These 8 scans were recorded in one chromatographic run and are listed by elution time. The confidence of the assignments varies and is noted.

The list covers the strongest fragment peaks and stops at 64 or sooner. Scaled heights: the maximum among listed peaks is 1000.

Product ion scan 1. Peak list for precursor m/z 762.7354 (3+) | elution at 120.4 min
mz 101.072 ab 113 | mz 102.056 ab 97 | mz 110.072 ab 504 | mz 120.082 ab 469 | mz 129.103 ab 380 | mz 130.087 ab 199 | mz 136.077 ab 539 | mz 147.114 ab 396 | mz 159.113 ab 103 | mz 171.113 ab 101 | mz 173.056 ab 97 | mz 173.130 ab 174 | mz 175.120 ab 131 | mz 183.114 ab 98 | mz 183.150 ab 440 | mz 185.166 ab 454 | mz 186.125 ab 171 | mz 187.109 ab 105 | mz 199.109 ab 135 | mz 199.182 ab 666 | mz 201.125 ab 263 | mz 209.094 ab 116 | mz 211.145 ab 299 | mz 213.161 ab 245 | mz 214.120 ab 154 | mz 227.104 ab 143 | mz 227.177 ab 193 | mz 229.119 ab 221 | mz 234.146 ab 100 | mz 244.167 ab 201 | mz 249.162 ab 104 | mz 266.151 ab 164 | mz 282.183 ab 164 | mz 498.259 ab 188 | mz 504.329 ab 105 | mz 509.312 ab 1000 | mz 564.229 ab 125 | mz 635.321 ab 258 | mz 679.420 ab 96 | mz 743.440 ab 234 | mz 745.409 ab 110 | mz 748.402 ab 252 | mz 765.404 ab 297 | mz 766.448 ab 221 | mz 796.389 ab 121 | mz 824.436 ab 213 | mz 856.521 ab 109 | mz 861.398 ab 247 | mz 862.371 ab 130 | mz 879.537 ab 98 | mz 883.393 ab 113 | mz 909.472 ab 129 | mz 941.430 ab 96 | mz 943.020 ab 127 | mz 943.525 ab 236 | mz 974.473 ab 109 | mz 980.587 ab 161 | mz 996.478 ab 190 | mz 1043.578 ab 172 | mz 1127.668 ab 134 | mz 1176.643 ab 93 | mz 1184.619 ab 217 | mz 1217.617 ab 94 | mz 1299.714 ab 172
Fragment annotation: 147.114 y1 | 498.259 y4 | 635.321 y5 | 748.402 y6 | 1176.643 y10 | 943.020 y16²⁺ | 173.056 b2 | 883.393 b8 | 996.478 b9 | 129.103 y1-H2O | 130.087 y1-NH3 | 1043.578 y9-H2O | 110.072 Imm-H | 136.077 Imm-Y | 943.525 y16²⁺ 13C
Assignment: GDIDPNRDLIDSLLIHSTYK via the M+1 peak (fairly confident, 90%)
Molecular formula: C100H161N27O34
Bonds covered: 9 of 19
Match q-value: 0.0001
Observed mass: 2285.184 Da (M+1 peak)
Stretches of unproven order: G1-D2, I3-D4, P5-D8, D11-L14, S17-Y19

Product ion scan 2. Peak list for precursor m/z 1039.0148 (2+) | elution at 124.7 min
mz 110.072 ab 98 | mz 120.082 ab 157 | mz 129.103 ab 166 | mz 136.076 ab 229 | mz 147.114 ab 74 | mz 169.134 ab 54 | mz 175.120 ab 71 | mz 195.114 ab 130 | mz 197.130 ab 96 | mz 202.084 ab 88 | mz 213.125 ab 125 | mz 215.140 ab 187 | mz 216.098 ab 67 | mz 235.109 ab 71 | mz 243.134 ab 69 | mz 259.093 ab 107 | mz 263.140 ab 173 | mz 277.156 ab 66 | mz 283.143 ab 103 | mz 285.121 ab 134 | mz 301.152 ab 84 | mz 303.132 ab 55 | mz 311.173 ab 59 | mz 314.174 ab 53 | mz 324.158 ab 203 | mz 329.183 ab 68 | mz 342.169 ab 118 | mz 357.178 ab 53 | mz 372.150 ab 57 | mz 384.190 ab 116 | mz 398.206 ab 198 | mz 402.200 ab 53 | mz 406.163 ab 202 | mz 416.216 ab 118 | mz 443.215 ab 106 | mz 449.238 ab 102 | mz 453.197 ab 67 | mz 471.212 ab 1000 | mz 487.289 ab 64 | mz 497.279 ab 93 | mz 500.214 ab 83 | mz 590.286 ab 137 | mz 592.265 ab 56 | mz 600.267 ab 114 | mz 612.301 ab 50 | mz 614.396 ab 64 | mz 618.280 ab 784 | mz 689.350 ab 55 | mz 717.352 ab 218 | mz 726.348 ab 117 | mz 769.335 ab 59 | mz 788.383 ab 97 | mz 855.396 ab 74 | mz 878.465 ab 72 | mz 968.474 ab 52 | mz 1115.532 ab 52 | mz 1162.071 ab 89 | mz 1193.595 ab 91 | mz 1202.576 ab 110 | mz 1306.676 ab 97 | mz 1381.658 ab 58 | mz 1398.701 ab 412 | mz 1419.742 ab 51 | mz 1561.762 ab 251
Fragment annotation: 147.114 y1 | 449.238 y4 | 612.301 y5 | 726.348 y6 | 855.396 y7 | 968.474 y8 | 1202.576 y10 | 1398.701 y12 | 1561.762 y13 | 215.140 b2 | 329.183 b3 | 416.216 b4 | 129.103 y1-H2O | 197.130 b2-H2O | 311.173 b3-H2O | 398.206 b4-H2O | 497.279 b5-H2O | 283.143 int NSV-H2O | 285.121 int TNS-H2O | 301.152 int NSV | 303.132 int TNS | 357.178 int LEN | 402.200 int TNSV | 120.082 Imm-F | 136.076 Imm-Y
Assignment: LTNSVYPVSFLENYSTNK via the M+1 peak (fairly confident, 90%)
Molecular formula: C94H142N22O31
Bonds covered: 12 of 17
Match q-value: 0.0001
Observed mass: 2076.015 Da (M+1 peak)
Stretches of unproven order: L1-T2, P7-V8, S9-F10, S15-N17

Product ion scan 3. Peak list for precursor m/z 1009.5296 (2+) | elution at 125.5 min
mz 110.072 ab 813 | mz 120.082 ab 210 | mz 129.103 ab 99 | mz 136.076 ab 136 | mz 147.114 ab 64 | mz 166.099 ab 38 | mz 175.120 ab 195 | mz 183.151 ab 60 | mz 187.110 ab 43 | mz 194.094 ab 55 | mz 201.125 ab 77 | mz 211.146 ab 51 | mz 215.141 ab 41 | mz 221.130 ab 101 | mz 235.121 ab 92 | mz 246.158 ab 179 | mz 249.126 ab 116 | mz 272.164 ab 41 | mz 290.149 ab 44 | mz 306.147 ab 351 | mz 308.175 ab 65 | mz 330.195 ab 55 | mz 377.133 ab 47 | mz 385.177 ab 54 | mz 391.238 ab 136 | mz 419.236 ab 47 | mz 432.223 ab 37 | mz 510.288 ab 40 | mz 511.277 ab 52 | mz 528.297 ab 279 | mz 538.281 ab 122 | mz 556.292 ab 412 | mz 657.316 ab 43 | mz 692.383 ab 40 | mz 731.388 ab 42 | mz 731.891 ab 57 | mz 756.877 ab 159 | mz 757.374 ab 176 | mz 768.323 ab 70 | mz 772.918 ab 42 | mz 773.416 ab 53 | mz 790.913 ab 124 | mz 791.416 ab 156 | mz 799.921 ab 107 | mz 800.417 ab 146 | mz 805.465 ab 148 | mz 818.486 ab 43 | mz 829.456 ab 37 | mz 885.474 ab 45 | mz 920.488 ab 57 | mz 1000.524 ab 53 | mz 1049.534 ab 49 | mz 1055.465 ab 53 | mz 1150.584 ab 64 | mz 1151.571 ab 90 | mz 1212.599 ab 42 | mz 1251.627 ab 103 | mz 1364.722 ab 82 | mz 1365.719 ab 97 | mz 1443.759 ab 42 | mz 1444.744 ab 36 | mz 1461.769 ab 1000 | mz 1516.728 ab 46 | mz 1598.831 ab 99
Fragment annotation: 175.120 y1 | 246.158 y2 | 432.223 y4 | 692.383 y6 | 805.465 y7 | 920.488 y8 | 1049.534 y9 | 1150.584 y10 | 1251.627 y11 | 1364.722 y12 | 1461.769 y13 | 731.388 y13²⁺ | 1598.831 y14 | 799.921 y14²⁺ | 249.126 b2 | 306.147 b3 | 419.236 b4 | 556.292 b5 | 1212.599 b11 | 1443.759 y13-H2O | 1444.744 y13-NH3 | 790.913 y14-H2O²⁺ | 538.281 b5-H2O | 221.130 a2 | 391.238 a4 | 528.297 a5 | 1000.524 precursor-NH3²⁺ | 183.151 int PL-CO | 211.146 int PL | 215.141 int LT | 235.121 int HP | 308.175 int GIH | 657.316 int PLTTED | 110.072 Imm-H | 120.082 Imm-F | 731.891 y13²⁺ 13C | 791.416 y14-H2O²⁺ 13C | 800.417 y14²⁺ 13C | 1365.719 y12 13C
Assignment: TFGIHPLTTEDIFLGEAR via the M+1 peak (confident, 99%)
Molecular formula: C92H141N23O28
Bonds covered: 14 of 17
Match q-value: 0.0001
Observed mass: 2017.045 Da (M+1 peak)
Stretches of unproven order: T1-F2, F13-L14, G15-E16

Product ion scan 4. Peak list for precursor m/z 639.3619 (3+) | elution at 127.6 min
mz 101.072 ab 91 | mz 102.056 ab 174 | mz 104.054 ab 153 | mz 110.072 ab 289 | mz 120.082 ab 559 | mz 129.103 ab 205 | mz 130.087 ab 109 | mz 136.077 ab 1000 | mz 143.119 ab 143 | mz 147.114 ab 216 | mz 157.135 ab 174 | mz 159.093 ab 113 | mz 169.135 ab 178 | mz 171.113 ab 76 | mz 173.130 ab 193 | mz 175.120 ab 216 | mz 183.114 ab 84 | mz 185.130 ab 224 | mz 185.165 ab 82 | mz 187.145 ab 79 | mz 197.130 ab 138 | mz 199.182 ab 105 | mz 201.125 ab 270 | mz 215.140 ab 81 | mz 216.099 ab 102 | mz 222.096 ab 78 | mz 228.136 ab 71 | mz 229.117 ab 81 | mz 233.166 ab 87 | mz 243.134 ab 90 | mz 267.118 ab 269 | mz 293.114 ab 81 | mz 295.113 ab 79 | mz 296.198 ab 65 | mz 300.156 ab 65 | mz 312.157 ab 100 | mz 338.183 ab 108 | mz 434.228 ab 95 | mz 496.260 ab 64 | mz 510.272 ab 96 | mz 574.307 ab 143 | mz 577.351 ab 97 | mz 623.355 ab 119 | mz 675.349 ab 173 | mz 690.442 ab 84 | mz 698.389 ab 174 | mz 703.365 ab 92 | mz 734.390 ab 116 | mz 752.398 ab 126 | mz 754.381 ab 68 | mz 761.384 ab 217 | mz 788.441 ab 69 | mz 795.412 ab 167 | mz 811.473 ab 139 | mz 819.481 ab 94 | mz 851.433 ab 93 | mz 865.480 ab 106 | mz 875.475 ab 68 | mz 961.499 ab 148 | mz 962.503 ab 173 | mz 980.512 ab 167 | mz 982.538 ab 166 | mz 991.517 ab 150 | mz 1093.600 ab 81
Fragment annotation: 147.114 y1 | 434.228 y4 | 991.517 y9 | 496.260 y9²⁺ | 698.389 b6 | 811.473 b7 | 129.103 y1-H2O | 130.087 y1-NH3 | 102.056 Imm-E | 120.082 Imm-F
Assignment: KNNVELILPVDFVTADK via the M+1 peak (leaning, 80%); alternatively none of these (doubtful, 20%)
Observed mass: 1915.064 Da (M+1 peak)

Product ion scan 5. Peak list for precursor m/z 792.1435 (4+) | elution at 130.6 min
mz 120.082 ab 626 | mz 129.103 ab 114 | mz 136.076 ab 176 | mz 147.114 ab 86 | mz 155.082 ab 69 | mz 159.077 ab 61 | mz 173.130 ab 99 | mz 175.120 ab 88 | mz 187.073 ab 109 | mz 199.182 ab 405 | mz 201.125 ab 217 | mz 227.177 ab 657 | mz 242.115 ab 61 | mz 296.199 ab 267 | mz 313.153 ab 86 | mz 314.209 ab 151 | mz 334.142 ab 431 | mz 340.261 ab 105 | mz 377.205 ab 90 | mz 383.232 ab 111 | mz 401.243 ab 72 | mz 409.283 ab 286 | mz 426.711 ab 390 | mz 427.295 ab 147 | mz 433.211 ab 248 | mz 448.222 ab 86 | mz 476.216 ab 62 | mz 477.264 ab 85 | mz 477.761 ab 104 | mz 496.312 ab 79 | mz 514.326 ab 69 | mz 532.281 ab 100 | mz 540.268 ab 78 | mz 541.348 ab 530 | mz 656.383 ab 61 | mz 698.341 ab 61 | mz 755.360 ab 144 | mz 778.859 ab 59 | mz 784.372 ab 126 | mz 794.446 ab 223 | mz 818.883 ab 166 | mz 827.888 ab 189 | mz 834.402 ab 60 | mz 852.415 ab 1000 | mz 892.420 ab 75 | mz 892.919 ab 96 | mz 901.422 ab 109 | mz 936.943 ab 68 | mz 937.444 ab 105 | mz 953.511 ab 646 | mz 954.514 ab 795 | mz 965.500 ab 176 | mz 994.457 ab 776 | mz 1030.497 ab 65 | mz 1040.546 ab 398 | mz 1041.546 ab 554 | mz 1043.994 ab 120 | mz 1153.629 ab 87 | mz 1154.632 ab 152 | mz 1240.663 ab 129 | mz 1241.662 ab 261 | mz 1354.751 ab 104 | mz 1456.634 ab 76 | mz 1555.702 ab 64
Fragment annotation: 147.114 y1 | 377.205 y3 | 540.268 y4 | 698.341 y6 | 755.360 y7 | 852.415 y8 | 426.711 y8²⁺ | 965.500 y9 | 187.073 b2 | 334.142 b3 | 433.211 b4 | 532.281 b5 | 784.372 b15²⁺ | 827.888 b16²⁺ | 901.422 b17²⁺ | 936.943 b18²⁺ | 994.457 b19²⁺ | 1043.994 b20²⁺ | 129.103 y1-H2O | 834.402 y8-H2O | 818.883 b16-H2O²⁺ | 892.420 b17-H2O²⁺ | 159.077 a2 | 155.082 int PG | 199.182 int IL-CO | 227.177 int IL | 242.115 int PGS | 313.153 int PGSA | 448.222 int VYQG | 476.216 int PGSAY | 120.082 Imm-F | 136.076 Imm-Y | 892.919 b17-H2O²⁺ 13C | 937.444 b18²⁺ 13C
Assignment: DAFVVYQGHHGDLGASFADVILPGSAYTEK via the M+1 peak (confident, 99%)
Molecular formula: C144H210N36O45
Bonds covered: 17 of 29
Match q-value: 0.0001
Observed mass: 3164.545 Da (M+1 peak)
Stretches of unproven order: D1-A2, Y6-A15, S25-A26, T28-E29

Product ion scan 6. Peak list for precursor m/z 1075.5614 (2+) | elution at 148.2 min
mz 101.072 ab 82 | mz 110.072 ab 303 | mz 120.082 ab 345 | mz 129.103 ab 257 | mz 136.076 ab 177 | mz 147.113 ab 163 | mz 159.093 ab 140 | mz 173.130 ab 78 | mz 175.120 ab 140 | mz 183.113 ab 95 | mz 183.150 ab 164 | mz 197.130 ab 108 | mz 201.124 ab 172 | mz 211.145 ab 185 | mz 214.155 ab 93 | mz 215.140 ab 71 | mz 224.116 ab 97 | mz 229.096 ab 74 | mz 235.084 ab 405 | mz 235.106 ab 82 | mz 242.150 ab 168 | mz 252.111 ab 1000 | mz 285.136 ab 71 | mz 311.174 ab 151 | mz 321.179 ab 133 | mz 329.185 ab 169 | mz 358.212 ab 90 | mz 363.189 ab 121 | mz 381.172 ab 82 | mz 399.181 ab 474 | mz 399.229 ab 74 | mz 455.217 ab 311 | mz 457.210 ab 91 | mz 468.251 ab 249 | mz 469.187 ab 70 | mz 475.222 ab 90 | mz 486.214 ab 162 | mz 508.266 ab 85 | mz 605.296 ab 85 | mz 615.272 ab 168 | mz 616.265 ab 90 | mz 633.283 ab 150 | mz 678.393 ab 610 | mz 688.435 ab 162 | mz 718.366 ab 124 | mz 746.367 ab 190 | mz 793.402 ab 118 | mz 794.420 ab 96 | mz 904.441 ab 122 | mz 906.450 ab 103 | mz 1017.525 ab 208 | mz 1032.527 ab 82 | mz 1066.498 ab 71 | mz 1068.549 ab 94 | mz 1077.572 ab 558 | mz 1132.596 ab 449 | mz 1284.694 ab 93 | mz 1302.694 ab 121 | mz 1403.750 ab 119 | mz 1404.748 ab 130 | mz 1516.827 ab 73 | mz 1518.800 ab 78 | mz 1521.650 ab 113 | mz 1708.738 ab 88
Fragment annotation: 147.113 y1 | 321.179 y3 | 468.251 y4 | 678.393 y6 | 793.402 y7 | 1132.596 y10 | 1302.694 y12 | 1403.750 y13 | 1516.827 y14 | 252.111 b2 | 399.181 b3 | 486.214 b4 | 633.283 b5 | 746.367 b6 | 904.441 b8 | 1017.525 b9 | 129.103 y1-H2O | 1284.694 y12-H2O | 235.084 b2-NH3 | 381.172 b3-H2O | 469.187 b4-NH3 | 615.272 b5-H2O | 616.265 b5-NH3 | 906.450 b16-NH3²⁺ | 224.116 a2 | 183.150 int LP-CO | 197.130 int IT-H2O | 211.145 int LP | 215.140 int IT | 285.136 int HF | 358.212 int PIF | 455.217 int PLED | 110.072 Imm-H | 120.082 Imm-F | 1404.748 y13 13C
Assignment: NHFSFITGLPLEDPIFSSK via the M+1 peak (confident, 99%)
Molecular formula: C101H149N23O29
Bonds covered: 13 of 18
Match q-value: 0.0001
Observed mass: 2149.108 Da (M+1 peak)
Stretches of unproven order: N1-H2, P10-E12, P14-I15

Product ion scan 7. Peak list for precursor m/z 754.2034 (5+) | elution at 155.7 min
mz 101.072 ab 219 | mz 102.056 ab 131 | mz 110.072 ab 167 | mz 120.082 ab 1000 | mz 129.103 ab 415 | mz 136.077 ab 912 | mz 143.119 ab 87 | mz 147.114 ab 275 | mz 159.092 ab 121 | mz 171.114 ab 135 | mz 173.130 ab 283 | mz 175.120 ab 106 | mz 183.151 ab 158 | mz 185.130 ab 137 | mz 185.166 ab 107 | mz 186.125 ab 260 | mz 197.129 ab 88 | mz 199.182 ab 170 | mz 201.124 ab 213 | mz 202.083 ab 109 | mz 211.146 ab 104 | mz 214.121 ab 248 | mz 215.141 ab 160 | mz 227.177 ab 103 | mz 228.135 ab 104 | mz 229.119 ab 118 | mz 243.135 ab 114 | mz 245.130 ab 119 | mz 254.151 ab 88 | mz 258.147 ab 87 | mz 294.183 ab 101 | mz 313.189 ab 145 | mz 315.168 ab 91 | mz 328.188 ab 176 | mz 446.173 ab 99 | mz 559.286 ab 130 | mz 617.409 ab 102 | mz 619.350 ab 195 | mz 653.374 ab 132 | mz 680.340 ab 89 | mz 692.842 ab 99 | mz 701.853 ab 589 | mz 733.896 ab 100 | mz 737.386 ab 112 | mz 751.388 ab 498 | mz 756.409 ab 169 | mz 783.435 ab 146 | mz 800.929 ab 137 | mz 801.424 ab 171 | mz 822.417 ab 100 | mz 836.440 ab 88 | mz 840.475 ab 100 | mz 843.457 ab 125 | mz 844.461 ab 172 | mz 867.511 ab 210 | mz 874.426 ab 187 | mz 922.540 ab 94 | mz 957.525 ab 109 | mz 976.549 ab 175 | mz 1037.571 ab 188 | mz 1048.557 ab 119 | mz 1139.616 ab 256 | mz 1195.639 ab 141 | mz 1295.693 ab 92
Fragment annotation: 147.114 y1 | 619.350 y5 | 976.549 y8 | 1139.616 y9 | 733.896 y12²⁺ | 783.435 y13²⁺ | 957.525 b8 | 559.286 b9²⁺ | 701.853 b12²⁺ | 751.388 b13²⁺ | 800.929 b14²⁺ | 836.440 b15²⁺ | 129.103 y1-H2O | 258.147 y2-H2O | 692.842 b12-H2O²⁺ | 143.119 int LG-CO | 171.114 int LG | 173.130 int SI-CO | 186.125 int NV-CO | 197.129 int PV | 201.124 int SI | 202.083 int NS | 214.121 int NV | 229.119 int DL | 315.168 int NSI | 328.188 int IVD | 446.173 int C(cam)LGD | 101.072 Imm-Q | 102.056 Imm-E | 110.072 Imm-H | 120.082 Imm-F | 136.077 Imm-Y
Assignment: LKDHHNVIC(cam)LGDVVASGANSIVDLVYTQKPVFEK via the M+1 peak (leaning, 65%); alternatively LKDHHNVIC(cam)LGDVVASGAN(deam)SIVDLVYTQKPVFEK (doubtful, 20%)
Observed mass: 3765.981 Da (M+1 peak)

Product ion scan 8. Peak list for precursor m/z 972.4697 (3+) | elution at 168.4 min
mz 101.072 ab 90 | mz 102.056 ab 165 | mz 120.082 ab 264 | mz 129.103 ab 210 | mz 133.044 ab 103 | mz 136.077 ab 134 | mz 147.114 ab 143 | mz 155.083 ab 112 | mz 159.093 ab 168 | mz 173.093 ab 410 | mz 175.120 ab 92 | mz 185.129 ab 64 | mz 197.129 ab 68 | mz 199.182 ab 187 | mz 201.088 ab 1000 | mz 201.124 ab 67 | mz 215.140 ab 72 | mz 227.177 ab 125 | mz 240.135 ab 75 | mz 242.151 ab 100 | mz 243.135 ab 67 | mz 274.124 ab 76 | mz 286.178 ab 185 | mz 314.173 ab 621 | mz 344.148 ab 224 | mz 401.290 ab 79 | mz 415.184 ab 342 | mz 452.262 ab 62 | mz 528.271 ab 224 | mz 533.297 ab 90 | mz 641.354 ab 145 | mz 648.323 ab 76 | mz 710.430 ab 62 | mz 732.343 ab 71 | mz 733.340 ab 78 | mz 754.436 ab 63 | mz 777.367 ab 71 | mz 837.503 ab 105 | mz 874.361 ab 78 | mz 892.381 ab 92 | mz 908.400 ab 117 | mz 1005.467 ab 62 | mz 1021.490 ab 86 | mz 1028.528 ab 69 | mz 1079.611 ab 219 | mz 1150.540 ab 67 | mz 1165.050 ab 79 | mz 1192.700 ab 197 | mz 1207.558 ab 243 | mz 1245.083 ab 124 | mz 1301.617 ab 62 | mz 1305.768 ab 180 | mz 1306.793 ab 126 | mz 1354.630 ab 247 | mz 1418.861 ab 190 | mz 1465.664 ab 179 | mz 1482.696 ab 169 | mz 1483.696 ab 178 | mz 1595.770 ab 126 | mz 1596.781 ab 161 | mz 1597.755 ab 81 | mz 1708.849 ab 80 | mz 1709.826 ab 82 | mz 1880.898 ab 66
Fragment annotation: 147.114 y1 | 533.297 y4 | 648.323 y5 | 777.367 y6 | 908.400 y7 | 1021.490 y8 | 1150.540 y9 | 1207.558 y10 | 1354.630 y11 | 1482.696 y12 | 1595.770 y13 | 1708.849 y14 | 201.088 b2 | 314.173 b3 | 129.103 y1-H2O | 1465.664 y12-NH3 | 733.340 y12-NH3²⁺ | 173.093 a2 | 286.178 a3 | 185.129 int AL | 199.182 int IL-CO | 215.140 int EI-CO | 227.177 int IL | 242.151 int IQ | 243.135 int EI | 274.124 int LC(cam) | 101.072 Imm-Q | 102.056 Imm-E | 120.082 Imm-F | 133.044 Imm-C(cam) | 1483.696 y12 13C | 1596.781 y13 13C
Assignment: AEILC(cam)TDTETALIQFGELMEDEEKK via the M+2 peak (confident, 99%)
Molecular formula: C124H201N29O47S2
Bonds covered: 14 of 24
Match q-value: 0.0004
Observed mass: 2914.387 Da (M+2 peak)
Stretches of unproven order: A1-E2, L4-A11, E22-K24

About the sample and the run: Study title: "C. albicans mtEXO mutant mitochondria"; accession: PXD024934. Taxonomy: Candida albicans. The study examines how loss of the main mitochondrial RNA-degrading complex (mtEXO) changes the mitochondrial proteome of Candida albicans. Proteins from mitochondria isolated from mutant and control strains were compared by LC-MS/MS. Conditions of this sample: material: isolated mitochondria; extract: FASP trypsin digest. The proteins had been digested by trypsin. Instrument: LTQ Orbitrap Elite (fragmentation by HCD).